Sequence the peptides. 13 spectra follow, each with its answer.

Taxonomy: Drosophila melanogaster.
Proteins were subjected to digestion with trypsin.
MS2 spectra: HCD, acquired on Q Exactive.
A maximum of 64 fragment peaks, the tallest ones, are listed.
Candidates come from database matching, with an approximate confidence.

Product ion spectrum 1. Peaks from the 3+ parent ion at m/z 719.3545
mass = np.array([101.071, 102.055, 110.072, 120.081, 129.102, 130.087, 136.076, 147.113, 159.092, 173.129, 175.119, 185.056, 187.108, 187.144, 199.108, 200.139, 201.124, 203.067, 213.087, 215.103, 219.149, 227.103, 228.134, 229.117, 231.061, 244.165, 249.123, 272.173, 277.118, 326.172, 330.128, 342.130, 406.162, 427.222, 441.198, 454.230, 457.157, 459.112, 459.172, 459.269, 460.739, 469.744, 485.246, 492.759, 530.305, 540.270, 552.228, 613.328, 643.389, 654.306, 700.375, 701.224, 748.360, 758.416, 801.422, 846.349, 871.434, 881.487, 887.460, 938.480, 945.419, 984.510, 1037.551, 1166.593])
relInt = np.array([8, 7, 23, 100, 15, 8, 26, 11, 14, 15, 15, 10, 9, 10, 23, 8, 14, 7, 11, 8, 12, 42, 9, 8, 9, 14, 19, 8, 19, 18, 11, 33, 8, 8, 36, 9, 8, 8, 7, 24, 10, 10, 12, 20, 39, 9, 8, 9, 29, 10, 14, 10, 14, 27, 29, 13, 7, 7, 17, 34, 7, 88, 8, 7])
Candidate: FEEPDLDVNLPEDIAGNLR
Reliability: 0.99
Modifications: none
Molecular formula: C94H146N24O34
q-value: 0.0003
Species: Drosophila melanogaster
Order not fixed by the main ion series: F1-E2, P4-D7, N9-L10, G16-L18
Peak annotations: 120.081 -> imm F, 984.510 -> y9, 530.305 -> y5, 441.198 -> int(PDLD), 342.130 -> int(EPD), 643.389 -> y6, 758.416 -> y7, 459.269 -> y4, 492.759 -> y9++, 277.118 -> b2, 249.123 -> a2, 326.172 -> int(PDL), 887.460 -> y8, 175.119 -> y1, 846.349 -> b7, 654.306 -> int(PDLDVN), 454.230 -> int(NLPE), 540.270 -> int(PDLDV), 406.162 -> b3, 945.419 -> b8, 102.055 -> imm E

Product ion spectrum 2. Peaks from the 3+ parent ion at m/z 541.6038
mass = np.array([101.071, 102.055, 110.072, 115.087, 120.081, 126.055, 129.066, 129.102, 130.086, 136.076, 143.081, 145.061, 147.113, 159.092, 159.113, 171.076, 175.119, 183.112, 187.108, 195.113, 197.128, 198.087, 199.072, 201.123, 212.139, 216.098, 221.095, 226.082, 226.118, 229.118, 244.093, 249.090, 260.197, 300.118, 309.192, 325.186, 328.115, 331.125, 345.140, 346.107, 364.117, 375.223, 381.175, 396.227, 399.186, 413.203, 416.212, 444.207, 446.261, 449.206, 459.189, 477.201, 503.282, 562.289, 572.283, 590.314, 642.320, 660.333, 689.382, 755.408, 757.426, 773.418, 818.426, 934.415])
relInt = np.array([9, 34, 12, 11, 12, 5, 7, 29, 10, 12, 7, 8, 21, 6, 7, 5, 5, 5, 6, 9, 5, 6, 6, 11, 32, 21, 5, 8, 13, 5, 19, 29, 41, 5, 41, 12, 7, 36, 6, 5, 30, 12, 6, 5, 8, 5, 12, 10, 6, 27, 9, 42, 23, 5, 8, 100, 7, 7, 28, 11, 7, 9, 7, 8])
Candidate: M[Oxidation]TDIITNEVSGADLK
Reliability: 0.99
Modifications: oxidation on M1
Molecular formula: C67H115N17O27S
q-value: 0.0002
Species: Drosophila melanogaster
Order not fixed by the main ion series: M1-T2, I5-N7
Peak annotations: 590.314 -> y6, 477.201 -> b4, 260.197 -> y2, 331.125 -> int(SGAD), 102.055 -> imm E, 364.117 -> b3, 129.102 -> y1-H2O, 249.090 -> b2, 689.382 -> y7, 449.206 -> a4, 503.282 -> y5, 216.098 -> int(TN), 147.113 -> y1, 244.093 -> int(NE), 375.223 -> y3, 201.123 -> int(DI-CO), 444.207 -> int(TNEV), 130.086 -> y1-NH3, 459.189 -> b4-H2O, 101.071 -> int(GA-CO), 226.082 -> int(NE-H2O), 145.061 -> int(SG), 934.415 -> b8, 129.066 -> int(GA), 159.113 -> int(VS-CO), 818.426 -> y8, 198.087 -> int(TN-H2O), 345.140 -> int(TNE), 446.261 -> y4, 187.108 -> int(VS), 229.118 -> int(DI), 221.095 -> a2, 300.118 -> b3-CH4SO, 413.203 -> b4-CH4SO, 346.107 -> b3-H2O

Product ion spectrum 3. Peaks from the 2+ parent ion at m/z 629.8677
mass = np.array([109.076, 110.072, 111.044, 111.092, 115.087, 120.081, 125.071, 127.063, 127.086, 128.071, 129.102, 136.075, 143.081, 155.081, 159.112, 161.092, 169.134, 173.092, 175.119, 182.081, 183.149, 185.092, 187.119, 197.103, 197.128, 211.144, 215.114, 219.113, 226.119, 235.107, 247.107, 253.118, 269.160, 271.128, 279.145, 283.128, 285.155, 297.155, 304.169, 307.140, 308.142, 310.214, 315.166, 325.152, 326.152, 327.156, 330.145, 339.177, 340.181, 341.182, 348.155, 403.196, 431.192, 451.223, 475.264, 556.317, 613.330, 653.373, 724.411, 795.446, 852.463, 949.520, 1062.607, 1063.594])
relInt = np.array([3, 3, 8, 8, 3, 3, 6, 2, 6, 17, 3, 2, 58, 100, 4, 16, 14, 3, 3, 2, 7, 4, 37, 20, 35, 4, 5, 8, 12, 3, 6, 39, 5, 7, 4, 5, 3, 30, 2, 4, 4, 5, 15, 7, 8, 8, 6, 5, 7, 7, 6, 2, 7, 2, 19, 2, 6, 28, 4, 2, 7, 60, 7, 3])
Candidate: VPIPGAAPGPGIGR
Reliability: 0.99
Modifications: none
Molecular formula: C57H95N17O15
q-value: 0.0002
Species: Drosophila melanogaster
Order not fixed by the main ion series: V1-P2, G9-G13
Peak annotations: 949.520 -> y11, 197.128 -> b2, 297.155 -> int(PGAA), 653.373 -> y7, 475.264 -> y11++, 169.134 -> a2, 226.119 -> int(PGA), 852.463 -> y10, 1062.607 -> y12, 215.114 -> y2-NH3, 310.214 -> b3, 724.411 -> y8, 175.119 -> y1, 795.446 -> y9, 556.317 -> y6

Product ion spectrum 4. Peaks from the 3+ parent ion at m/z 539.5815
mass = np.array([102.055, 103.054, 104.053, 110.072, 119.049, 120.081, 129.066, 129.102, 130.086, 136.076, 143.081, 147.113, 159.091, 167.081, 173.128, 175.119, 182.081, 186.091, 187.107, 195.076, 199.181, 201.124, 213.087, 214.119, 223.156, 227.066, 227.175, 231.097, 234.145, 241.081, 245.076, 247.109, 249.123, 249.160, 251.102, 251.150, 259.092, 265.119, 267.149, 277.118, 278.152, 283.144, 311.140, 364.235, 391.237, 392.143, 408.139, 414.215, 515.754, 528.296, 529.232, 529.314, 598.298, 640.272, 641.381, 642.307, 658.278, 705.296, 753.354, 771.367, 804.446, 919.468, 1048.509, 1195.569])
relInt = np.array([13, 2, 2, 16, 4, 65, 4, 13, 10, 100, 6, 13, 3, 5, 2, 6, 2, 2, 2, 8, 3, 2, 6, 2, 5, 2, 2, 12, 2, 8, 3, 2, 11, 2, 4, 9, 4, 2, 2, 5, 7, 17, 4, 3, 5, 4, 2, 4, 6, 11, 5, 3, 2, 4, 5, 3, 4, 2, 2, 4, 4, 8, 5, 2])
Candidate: EEYFEDYLHIMK
Reliability: 0.99
Modifications: none
Molecular formula: C75H105N15O23S
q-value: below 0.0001
Order not fixed by the main ion series: none
Peak annotations: 136.076 -> imm Y, 120.081 -> imm F, 283.144 -> int(YF-CO), 110.072 -> imm H, 147.113 -> y1, 102.055 -> a1, 129.102 -> y1-H2O, 231.097 -> a2, 249.123 -> int(FE-CO), 528.296 -> y4, 130.086 -> y1-NH3, 251.150 -> int(LH), 241.081 -> b2-H2O, 919.468 -> y7, 278.152 -> y2, 515.754 -> y8-H2O++, 223.156 -> int(LH-CO), 391.237 -> y3, 1048.509 -> y8, 641.381 -> y5, 277.118 -> int(FE), 804.446 -> y6, 259.092 -> b2, 392.143 -> int(FED), 311.140 -> int(YF), 414.215 -> int(YLH), 364.235 -> int(LHI), 245.076 -> int(ED), 598.298 -> y9++, 104.053 -> imm M, 408.139 -> int(EDY), 1195.569 -> y9, 227.066 -> int(ED-H2O)

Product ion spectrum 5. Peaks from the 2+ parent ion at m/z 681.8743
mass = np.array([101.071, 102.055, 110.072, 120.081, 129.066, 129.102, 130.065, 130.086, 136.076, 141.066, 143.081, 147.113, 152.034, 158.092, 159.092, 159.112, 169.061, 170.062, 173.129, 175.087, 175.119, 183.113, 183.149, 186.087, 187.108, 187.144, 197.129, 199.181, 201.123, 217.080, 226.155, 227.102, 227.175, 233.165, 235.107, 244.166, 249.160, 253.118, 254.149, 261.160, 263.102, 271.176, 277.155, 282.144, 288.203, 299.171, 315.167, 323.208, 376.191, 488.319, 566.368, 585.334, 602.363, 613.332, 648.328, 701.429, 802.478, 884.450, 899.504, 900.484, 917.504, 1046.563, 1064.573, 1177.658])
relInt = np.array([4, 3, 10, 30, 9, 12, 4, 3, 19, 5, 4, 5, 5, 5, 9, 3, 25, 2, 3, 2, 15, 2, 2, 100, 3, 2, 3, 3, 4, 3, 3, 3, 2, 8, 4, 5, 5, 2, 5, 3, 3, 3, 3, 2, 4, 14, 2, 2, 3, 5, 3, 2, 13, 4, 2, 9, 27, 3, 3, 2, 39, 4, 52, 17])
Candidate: GQIFDTVNSLLR
Reliability: 0.99
Modifications: none
Molecular formula: C60H99N17O19
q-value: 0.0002
Species: Drosophila melanogaster
Order not fixed by the main ion series: G1-Q2, S9-L10
Peak annotations: 186.087 -> b2, 1064.573 -> y9, 917.504 -> y8, 120.081 -> imm F, 802.478 -> y7, 169.061 -> b2-NH3, 1177.658 -> y10, 175.119 -> y1, 299.171 -> b3, 602.363 -> y5, 701.429 -> y6, 233.165 -> int(IF-CO), 488.319 -> y4, 158.092 -> a2, 1046.563 -> y9-H2O, 288.203 -> y2, 201.123 -> int(TV), 235.107 -> int(FD-CO), 101.071 -> imm Q, 271.176 -> a3, 217.080 -> int(DT), 261.160 -> int(IF), 199.181 -> int(LL-CO), 263.102 -> int(FD), 173.129 -> int(TV-CO), 585.334 -> y5-NH3, 900.484 -> y8-NH3, 170.062 -> b2-NH3 isotope, 227.175 -> int(LL), 183.113 -> int(TV-H2O), 315.167 -> int(TVN), 282.144 -> b3-NH3

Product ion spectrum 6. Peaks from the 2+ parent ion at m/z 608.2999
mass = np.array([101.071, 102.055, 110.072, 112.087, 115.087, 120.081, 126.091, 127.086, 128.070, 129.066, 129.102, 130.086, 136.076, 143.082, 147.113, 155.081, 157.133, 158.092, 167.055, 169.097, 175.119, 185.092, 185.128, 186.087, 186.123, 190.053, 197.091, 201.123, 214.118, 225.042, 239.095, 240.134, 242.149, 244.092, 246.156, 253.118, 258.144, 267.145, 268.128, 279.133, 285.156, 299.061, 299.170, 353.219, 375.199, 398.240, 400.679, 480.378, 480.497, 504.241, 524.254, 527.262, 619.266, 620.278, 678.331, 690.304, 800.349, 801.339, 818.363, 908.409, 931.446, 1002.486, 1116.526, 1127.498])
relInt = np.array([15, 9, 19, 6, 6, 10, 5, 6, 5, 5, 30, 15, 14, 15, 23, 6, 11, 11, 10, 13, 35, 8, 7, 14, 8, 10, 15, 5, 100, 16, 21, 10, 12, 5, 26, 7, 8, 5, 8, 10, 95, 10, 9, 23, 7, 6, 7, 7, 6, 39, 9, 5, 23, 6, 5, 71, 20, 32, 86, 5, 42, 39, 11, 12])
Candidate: VNALQADEEAR
Reliability: 0.99
Modifications: none
Molecular formula: C49H82N16O20
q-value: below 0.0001
Species: Drosophila melanogaster
Order not fixed by the main ion series: none
Peak annotations: 214.118 -> b2, 285.156 -> b3, 818.363 -> y7, 690.304 -> y6, 931.446 -> y8, 1002.486 -> y9, 504.241 -> y4, 175.119 -> y1, 801.339 -> y7-NH3, 246.156 -> y2, 619.266 -> y5, 800.349 -> y7-H2O, 101.071 -> imm Q, 197.091 -> b2-NH3, 186.087 -> int(NA), 242.149 -> int(LQ), 158.092 -> y1-NH3, 157.133 -> int(AL-CO), 1116.526 -> y10, 102.055 -> imm E, 299.170 -> int(NAL), 268.128 -> b3-NH3, 186.123 -> a2, 375.199 -> y3, 185.128 -> int(AL), 400.679 -> y7-H2O++, 112.087 -> imm R-NH3, 398.240 -> b4, 267.145 -> b3-H2O

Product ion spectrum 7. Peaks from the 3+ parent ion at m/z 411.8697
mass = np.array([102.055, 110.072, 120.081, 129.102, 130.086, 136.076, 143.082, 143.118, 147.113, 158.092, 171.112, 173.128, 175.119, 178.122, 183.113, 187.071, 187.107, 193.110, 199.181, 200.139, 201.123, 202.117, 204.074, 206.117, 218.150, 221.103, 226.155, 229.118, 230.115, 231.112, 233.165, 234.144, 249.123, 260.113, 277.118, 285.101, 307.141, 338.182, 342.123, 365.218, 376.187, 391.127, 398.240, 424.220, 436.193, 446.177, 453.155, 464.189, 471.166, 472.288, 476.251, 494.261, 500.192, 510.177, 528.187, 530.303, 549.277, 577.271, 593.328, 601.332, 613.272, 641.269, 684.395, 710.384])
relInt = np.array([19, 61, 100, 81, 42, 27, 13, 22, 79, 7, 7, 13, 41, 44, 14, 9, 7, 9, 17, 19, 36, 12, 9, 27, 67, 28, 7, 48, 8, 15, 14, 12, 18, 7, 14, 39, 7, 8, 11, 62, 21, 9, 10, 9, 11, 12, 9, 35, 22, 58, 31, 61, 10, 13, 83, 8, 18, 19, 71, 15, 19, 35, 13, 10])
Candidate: HM[Oxidation]GEGIVEFAK
Reliability: 0.99
Modifications: oxidation on M2
Molecular formula: C54H84N14O17S
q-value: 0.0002
Order not fixed by the main ion series: H1-M2
Peak annotations: 120.081 -> imm F, 528.187 -> b5, 129.102 -> y1-H2O, 147.113 -> y1, 593.328 -> y5, 218.150 -> y2, 365.218 -> y3, 110.072 -> imm H, 494.261 -> y4, 229.118 -> int(VE), 130.086 -> y1-NH3, 285.101 -> b2, 201.123 -> y2-NH3, 641.269 -> b6, 464.189 -> b5-CH4SO, 476.251 -> y4-H2O, 221.103 -> b2-CH4SO, 143.118 -> int(GI-CO), 471.166 -> b4, 376.187 -> int(VEF), 200.139 -> y2-H2O, 577.271 -> b6-CH4SO, 102.055 -> imm E, 613.272 -> a6, 249.123 -> int(EF-CO), 183.113 -> y3++, 277.118 -> int(EF), 510.177 -> b5-H2O, 342.123 -> b3, 500.192 -> a5, 187.071 -> int(GE), 453.155 -> b4-H2O, 391.127 -> int(M[Oxidation]GEG), 171.112 -> int(GI)

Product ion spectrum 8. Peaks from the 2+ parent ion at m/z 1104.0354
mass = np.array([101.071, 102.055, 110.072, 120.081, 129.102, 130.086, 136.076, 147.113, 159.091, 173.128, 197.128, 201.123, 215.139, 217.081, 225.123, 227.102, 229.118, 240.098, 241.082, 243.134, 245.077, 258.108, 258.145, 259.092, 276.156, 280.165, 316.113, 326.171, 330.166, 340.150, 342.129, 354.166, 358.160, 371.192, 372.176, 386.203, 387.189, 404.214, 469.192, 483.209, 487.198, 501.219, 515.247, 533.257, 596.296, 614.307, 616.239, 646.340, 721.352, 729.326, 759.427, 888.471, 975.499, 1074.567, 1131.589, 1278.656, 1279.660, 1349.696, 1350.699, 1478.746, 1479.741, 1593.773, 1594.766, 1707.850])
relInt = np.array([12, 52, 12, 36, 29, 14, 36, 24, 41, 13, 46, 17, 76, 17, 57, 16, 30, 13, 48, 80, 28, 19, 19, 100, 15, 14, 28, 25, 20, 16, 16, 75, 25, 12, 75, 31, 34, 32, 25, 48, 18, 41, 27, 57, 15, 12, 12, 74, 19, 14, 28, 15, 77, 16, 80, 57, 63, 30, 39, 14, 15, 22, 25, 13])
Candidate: ELEELDEAFGVSEILEQEK
Reliability: 0.99
Modifications: none
Molecular formula: C96H151N21O38
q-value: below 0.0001
Order not fixed by the main ion series: E1-L2
Peak annotations: 259.092 -> int(EE), 1131.589 -> y10, 243.134 -> b2, 975.499 -> y8, 215.139 -> a2, 372.176 -> b3, 354.166 -> b3-H2O, 646.340 -> y5, 1279.660 -> y11 isotope, 225.123 -> b2-H2O, 533.257 -> y4, 1278.656 -> y11, 102.055 -> a1, 483.209 -> b4-H2O, 241.082 -> int(EE-H2O), 501.219 -> b4, 1350.699 -> y12 isotope, 120.081 -> imm F, 387.189 -> y3-NH3, 404.214 -> y3, 386.203 -> y3-H2O, 1349.696 -> y12, 229.118 -> int(LD), 129.102 -> y1-H2O, 316.113 -> int(DEA), 759.427 -> y6, 245.077 -> int(DE), 515.247 -> y4-H2O, 1594.766 -> y14 isotope, 358.160 -> int(ELD), 147.113 -> y1, 1593.773 -> y14, 330.166 -> int(SEI), 258.108 -> int(EQ), 258.145 -> y2-H2O, 201.123 -> int(LD-CO), 217.081 -> int(SE), 1074.567 -> y9, 340.150 -> int(ELD-H2O), 276.156 -> y2, 888.471 -> y7, 596.296 -> b5-H2O, 1479.741 -> y13 isotope, 1478.746 -> y13, 729.326 -> b6, 130.086 -> y1-NH3, 240.098 -> int(EQ-H2O), 371.192 -> int(LEQ), 614.307 -> b5, 101.071 -> imm Q

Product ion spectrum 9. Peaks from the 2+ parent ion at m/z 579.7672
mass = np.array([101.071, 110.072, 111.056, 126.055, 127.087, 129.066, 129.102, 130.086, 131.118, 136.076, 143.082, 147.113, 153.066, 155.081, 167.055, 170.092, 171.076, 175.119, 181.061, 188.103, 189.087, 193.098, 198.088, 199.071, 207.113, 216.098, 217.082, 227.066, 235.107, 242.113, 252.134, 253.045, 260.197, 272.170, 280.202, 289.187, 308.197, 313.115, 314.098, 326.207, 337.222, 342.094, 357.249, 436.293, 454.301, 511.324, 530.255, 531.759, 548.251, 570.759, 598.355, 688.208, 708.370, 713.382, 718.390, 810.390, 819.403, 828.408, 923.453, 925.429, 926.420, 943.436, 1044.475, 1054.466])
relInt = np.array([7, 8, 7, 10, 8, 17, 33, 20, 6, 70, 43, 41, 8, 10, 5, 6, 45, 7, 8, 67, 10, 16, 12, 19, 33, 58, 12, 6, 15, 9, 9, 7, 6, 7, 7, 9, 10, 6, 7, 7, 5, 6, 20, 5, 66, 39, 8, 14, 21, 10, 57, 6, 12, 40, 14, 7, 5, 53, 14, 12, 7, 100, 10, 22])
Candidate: NTDDDSGPPIK
Reliability: 0.99
Modifications: none
Molecular formula: C47H75N13O21
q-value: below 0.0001
Species: Drosophila melanogaster
Order not fixed by the main ion series: none
Peak annotations: 943.436 -> y9, 188.103 -> a2, 454.301 -> y4, 216.098 -> b2, 598.355 -> y6, 828.408 -> y8, 147.113 -> y1, 713.382 -> y7, 511.324 -> y5, 129.102 -> y1-H2O, 357.249 -> y3, 130.086 -> y1-NH3, 199.071 -> b2-NH3, 198.088 -> b2-H2O, 925.429 -> y9-H2O, 217.082 -> int(TD), 570.759 -> p-H2O++, 308.197 -> int(PPI), 1044.475 -> y10, 189.087 -> int(TD-CO), 155.081 -> int(GP), 252.134 -> int(GPP), 242.113 -> int(SGP), 127.087 -> int(GP-CO), 810.390 -> y8-H2O, 314.098 -> b3-NH3, 688.208 -> b7-NH3, 260.197 -> y2, 313.115 -> b3-H2O, 436.293 -> y4-H2O

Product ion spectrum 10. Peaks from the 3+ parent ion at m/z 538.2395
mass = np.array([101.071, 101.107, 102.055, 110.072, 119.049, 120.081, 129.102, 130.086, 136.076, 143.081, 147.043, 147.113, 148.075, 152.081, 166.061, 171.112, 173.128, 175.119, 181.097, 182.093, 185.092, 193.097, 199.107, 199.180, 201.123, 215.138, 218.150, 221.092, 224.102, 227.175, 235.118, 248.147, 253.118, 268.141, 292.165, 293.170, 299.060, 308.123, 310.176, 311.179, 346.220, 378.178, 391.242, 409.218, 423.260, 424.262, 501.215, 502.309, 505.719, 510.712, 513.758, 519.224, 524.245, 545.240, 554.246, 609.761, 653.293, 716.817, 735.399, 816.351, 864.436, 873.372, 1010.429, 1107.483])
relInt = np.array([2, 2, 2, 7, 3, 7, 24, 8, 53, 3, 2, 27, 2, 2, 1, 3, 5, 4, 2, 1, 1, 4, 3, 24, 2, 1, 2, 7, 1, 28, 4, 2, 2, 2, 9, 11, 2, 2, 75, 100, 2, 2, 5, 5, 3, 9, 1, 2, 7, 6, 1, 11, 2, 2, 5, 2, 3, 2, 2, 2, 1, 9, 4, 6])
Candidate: YGSPTPHGYEDFSR
Reliability: 0.99
Modifications: none
Molecular formula: C72H97N19O24
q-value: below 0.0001
Species: Drosophila melanogaster
Order not fixed by the main ion series: Y1-G2, P4-T5, F12-S13
Peak annotations: 136.076 -> imm Y, 873.372 -> y7, 221.092 -> b2, 505.719 -> y8++, 120.081 -> imm F, 110.072 -> imm H, 1107.483 -> y9, 554.246 -> y9++, 409.218 -> y3, 175.119 -> y1, 1010.429 -> y8, 193.097 -> a2, 653.293 -> y5, 545.240 -> b10++, 102.055 -> imm E, 816.351 -> y6, 524.245 -> y4, 308.123 -> b3

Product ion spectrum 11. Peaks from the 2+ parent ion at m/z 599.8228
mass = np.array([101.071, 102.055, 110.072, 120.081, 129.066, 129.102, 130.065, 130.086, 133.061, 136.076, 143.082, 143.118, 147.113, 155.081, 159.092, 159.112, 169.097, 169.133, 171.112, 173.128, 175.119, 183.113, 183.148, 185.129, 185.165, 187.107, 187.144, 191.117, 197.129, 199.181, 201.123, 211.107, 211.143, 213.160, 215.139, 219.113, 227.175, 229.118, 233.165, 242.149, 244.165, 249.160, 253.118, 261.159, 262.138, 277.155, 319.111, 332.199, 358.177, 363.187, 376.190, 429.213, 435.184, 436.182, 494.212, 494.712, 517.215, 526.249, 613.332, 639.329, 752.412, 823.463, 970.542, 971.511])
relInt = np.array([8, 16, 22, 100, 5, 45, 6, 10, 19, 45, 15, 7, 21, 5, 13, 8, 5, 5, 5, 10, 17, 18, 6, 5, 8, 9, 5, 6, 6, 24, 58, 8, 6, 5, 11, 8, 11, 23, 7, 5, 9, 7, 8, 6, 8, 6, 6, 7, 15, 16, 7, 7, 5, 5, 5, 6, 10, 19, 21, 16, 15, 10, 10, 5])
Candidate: EVFALLYTDK
Reliability: 0.99
Modifications: none
Molecular formula: C57H87N11O17
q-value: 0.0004
Species: Drosophila melanogaster
Order not fixed by the main ion series: E1-V2
Peak annotations: 120.081 -> imm F, 201.123 -> a2, 129.102 -> y1-H2O, 136.076 -> imm Y, 199.181 -> int(LL-CO), 229.118 -> b2, 147.113 -> y1, 526.249 -> y4, 363.187 -> y3, 639.329 -> y5, 102.055 -> a1, 358.177 -> b3-H2O, 752.412 -> y6, 227.175 -> int(LL), 130.086 -> y1-NH3, 823.463 -> y7, 970.542 -> y8, 262.138 -> y2, 211.107 -> b2-H2O, 219.113 -> int(FA), 249.160 -> int(LY-CO), 376.190 -> b3, 332.199 -> int(FAL), 429.213 -> b4-H2O, 277.155 -> int(LY), 191.117 -> int(FA-CO), 185.129 -> int(AL)

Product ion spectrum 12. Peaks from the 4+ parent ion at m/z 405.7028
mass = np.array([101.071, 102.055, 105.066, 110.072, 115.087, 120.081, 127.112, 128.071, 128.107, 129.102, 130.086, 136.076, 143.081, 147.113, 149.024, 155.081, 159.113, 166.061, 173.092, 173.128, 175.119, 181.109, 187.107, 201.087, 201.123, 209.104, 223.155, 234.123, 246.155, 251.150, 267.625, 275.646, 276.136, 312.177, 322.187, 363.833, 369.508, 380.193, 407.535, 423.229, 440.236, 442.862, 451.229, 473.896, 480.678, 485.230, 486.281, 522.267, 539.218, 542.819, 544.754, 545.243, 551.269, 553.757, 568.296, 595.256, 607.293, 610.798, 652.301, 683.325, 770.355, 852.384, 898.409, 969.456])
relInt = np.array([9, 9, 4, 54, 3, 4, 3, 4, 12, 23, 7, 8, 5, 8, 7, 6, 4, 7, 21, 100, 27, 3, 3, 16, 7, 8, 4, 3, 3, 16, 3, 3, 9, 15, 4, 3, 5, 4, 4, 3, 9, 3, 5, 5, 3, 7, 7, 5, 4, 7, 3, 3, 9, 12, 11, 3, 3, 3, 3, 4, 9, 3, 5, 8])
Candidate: SIAELHAQSDQQHR
Reliability: 0.99
Modifications: none
Molecular formula: C66H106N24O24
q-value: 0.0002
Species: Drosophila melanogaster
Order not fixed by the main ion series: S1-I2, A3-L5
Peak annotations: 173.128 -> a2, 110.072 -> imm H, 175.119 -> y1, 173.092 -> int(AE-CO), 251.150 -> int(LH), 201.087 -> int(AE), 312.177 -> y2, 553.757 -> y9++, 568.296 -> y4, 551.269 -> y4-NH3, 102.055 -> imm E, 770.355 -> y6, 276.136 -> y4-NH3++, 440.236 -> y3, 101.071 -> imm Q, 209.104 -> int(HA), 969.456 -> y8, 485.230 -> y8++, 201.123 -> b2, 451.229 -> int(AELH), 369.508 -> y9+++, 898.409 -> y7, 473.896 -> y12+++, 223.155 -> int(LH-CO), 683.325 -> y5, 322.187 -> int(LHA), 380.193 -> int(ELH), 181.109 -> int(HA-CO), 544.754 -> y9-H2O++, 545.243 -> y9-NH3++

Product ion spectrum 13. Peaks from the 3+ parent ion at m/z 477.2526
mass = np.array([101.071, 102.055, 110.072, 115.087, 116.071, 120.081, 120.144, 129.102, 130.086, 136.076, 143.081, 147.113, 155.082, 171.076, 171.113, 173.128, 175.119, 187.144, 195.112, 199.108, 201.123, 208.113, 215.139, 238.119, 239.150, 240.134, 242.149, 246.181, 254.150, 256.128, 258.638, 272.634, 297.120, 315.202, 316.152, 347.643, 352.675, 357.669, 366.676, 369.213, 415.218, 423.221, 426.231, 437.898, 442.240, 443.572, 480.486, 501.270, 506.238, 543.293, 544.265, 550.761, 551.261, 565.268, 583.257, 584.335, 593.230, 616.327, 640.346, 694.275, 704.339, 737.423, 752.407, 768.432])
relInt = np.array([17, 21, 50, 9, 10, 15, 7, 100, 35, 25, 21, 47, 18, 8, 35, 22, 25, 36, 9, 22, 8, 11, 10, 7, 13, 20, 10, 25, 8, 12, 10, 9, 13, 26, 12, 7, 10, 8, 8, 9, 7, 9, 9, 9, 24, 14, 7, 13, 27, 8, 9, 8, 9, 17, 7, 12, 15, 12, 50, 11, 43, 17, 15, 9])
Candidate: TPGTLQKPTPSM[Oxidation]R
Reliability: 0.90
Modifications: oxidation on M12
Molecular formula: C60H104N18O20S
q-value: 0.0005
Species: Drosophila melanogaster
Order not fixed by the main ion series: T4-K7, P8-T9, P10-M12
Peak annotations: 704.339 -> y6, 171.113 -> a2, 506.238 -> y4, 175.119 -> y1, 442.240 -> y4-CH4SO, 199.108 -> b2, 101.071 -> imm Q, 443.572 -> y12+++, 256.128 -> b3, 616.327 -> y11++, 352.675 -> y6++, 768.432 -> y7-CH4SO, 238.119 -> b3-H2O